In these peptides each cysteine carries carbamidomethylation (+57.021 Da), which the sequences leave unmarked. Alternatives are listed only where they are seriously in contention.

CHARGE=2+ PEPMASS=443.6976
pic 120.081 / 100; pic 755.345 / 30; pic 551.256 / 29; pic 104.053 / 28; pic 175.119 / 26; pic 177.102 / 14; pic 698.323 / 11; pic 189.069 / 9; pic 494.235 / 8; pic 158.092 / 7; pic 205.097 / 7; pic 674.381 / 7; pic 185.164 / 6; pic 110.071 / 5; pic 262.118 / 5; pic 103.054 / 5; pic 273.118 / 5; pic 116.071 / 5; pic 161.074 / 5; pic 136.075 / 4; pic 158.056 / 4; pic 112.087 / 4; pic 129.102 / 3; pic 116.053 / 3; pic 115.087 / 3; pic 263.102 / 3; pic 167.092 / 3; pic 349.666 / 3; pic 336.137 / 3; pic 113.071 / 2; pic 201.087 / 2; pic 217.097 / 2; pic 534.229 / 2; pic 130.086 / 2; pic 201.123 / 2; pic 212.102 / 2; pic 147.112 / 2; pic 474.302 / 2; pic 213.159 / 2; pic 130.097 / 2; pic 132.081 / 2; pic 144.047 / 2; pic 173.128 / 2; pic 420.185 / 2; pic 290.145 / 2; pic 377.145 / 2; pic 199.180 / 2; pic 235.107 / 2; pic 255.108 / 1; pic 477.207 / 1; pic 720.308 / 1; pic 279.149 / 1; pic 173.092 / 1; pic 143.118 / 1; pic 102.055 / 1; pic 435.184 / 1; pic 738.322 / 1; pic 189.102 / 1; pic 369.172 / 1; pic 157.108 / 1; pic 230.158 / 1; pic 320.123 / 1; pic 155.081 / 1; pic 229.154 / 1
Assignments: 175.119 y1 +R, 290.145 y2 +D, 494.235 y4 +GF, 551.256 y5 +G, 698.323 y6 +F, 349.666 y6 2+, 755.345 y7 +G, 189.069 b2 +MG, 336.137 b3 +F, 157.108 y1-H2O, 158.092 y1-NH3, 273.118 y2-NH3, 420.185 y3-NH3, 477.207 y4-NH3, 534.229 y5-NH3, 738.322 y7-NH3, 369.172 y7-H2O 2+, 161.074 a2, 435.184 precursor-NH3 2+, 177.102 internal-GF-CO, 205.097 internal-GF, 235.107 internal-FD-CO, 262.118 internal-GFG, 263.102 internal-FD, 320.123 internal-GFD, 377.145 internal-GGFD, 104.053 M immonium, 112.087 R-NH3 immonium, 120.081 F immonium
Suggested sequence: MGFGGFDR - 0.99
Chemical formula: C39H55N11O11S
Theoretical neutral mass: 885.3803 Da
Precursor error: +0.4 ppm
Bonds covered: 6 of 7
Observed mass: 885.381 Da
Order not shown by the fragments: G5-F6

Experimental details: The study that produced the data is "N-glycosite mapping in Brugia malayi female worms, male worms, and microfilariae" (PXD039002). Taxon: Brugia malayi. Experimental condition: material: microfilariae; time: microfilariae; treatment: PNGase F deglycosylation in 18O water; extract: total tryptic peptides (no enrichment). Digestion: trypsin. MS/MS on Q Exactive, fragmentation by HCD.